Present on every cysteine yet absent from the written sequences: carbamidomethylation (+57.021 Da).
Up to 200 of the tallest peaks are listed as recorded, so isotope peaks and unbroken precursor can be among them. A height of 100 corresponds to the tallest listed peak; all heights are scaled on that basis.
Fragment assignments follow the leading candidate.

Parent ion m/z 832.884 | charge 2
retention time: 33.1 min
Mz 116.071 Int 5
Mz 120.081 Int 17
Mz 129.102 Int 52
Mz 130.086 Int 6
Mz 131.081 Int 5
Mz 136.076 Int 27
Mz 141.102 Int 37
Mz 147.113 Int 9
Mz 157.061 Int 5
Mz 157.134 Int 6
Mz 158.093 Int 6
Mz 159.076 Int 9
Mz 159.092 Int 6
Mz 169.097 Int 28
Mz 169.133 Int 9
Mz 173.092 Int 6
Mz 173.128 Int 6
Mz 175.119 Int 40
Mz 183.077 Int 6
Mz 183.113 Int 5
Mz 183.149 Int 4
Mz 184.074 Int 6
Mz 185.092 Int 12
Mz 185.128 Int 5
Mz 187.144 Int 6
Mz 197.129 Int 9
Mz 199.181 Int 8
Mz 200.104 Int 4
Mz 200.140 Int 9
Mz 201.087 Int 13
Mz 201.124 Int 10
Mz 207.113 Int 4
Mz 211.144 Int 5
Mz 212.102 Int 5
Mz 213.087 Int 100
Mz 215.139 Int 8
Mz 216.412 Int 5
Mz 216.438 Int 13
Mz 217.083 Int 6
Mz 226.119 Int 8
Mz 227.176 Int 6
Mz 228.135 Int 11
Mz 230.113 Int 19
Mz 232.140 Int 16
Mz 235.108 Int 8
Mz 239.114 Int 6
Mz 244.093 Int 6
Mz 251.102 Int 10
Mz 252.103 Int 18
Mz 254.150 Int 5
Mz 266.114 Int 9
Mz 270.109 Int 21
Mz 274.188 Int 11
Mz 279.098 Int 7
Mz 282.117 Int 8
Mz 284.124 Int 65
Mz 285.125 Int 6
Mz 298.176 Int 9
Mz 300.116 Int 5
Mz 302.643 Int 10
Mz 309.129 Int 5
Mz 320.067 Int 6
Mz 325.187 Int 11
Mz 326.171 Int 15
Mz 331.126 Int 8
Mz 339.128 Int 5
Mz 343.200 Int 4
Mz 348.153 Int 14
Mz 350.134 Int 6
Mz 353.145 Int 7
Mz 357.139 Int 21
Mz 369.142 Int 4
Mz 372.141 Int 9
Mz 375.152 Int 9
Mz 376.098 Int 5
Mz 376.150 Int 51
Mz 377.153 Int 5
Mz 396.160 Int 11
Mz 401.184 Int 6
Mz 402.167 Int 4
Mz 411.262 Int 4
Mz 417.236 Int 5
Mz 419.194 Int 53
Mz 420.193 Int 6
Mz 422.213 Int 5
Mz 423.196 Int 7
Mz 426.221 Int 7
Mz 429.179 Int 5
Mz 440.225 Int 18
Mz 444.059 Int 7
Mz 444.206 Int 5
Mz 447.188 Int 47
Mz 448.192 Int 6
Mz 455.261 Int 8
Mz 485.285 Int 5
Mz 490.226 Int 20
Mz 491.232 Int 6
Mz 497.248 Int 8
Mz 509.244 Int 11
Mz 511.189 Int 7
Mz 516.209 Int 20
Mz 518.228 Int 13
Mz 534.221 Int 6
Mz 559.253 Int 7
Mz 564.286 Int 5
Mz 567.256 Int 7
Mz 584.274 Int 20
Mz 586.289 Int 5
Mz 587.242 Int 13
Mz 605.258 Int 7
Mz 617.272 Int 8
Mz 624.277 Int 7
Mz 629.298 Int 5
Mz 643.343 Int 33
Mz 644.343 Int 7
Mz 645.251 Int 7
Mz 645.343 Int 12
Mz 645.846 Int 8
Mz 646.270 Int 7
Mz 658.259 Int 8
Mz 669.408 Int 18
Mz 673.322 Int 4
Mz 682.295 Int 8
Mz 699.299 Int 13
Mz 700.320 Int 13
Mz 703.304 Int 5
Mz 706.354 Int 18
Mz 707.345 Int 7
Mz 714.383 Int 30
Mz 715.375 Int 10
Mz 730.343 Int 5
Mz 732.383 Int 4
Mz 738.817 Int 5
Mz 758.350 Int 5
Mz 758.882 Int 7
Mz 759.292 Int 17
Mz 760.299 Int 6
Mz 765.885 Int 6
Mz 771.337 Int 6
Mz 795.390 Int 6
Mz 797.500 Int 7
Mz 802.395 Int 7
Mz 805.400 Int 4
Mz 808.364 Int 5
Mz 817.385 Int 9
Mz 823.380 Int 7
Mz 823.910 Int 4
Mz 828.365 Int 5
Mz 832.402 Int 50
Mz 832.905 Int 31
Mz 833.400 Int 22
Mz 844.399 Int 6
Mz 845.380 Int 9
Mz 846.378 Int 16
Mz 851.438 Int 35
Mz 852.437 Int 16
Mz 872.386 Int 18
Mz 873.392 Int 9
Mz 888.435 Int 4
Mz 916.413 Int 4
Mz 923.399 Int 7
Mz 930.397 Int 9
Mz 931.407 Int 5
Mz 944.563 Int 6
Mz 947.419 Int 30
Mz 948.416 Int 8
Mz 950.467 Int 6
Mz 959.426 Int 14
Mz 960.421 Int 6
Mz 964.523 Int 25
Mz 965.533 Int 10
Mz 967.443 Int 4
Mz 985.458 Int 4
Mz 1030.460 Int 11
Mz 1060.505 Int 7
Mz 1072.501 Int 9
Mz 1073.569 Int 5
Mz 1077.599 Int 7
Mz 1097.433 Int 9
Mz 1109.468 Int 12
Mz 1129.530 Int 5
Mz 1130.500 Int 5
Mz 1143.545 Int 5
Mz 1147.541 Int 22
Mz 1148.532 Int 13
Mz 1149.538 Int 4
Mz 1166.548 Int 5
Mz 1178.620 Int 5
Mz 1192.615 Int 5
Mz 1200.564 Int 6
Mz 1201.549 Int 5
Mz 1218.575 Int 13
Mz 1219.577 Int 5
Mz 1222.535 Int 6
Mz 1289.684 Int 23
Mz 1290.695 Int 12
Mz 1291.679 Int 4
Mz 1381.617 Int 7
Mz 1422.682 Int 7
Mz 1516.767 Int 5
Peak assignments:
120.081  F immonium
136.076  Y immonium
141.102  a2
169.097  b2
266.114  b3-H2O
282.117  internal SGH
284.124  b3
285.125  b3 M+1
309.129  internal GHN
350.134  internal DYA
376.150  internal PDY
377.153  internal PDY M+1
396.160  internal SGHN
419.194  a4
420.193  a4 M+1
422.213  y4-H2O
423.196  y4-NH3
429.179  b4-H2O
440.225  y4
447.188  b4
448.192  b4 M+1
490.226  a5
491.232  a5 M+1
497.248  y5
518.228  b5
534.221  internal PDYAS
567.256  y6-NH3
584.274  y6
587.242  b6-H2O
605.258  b6
699.299  y7
700.320  b7-H2O
738.817  b14++
828.365  y8-H2O
846.378  y8
930.397  y9-NH3
931.407  y9-NH3 M+1
947.419  y9
948.416  y9 M+1
1060.505  y10
1129.530  y11-H2O
1130.500  y11-NH3
1147.541  y11
1200.564  y12-H2O
1201.549  y12-NH3
1218.575  y12
1219.577  y12 M+1
Candidate sequences:
1) APDYASITFDSGHNLG (0.99)
Theoretical neutral mass: 1663.7478 Da
Source protein: Major egg antigen p40 (EmuJ_000236400, A0A087W1D6)
Location: 341-356
Precursor neutral mass: 1663.753 Da
Order taken from the database: A1-P2, H13-N14, L15-G16

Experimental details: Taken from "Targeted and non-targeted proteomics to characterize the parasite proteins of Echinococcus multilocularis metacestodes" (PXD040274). Biological source: Echinococcus multilocularis. Sample conditions: material: metacestode vesicle tissue; method: nanoLC C18, Q Exactive, data-dependent label-free. The digest was prepared with trypsin. Precursor fragmentation: HCD.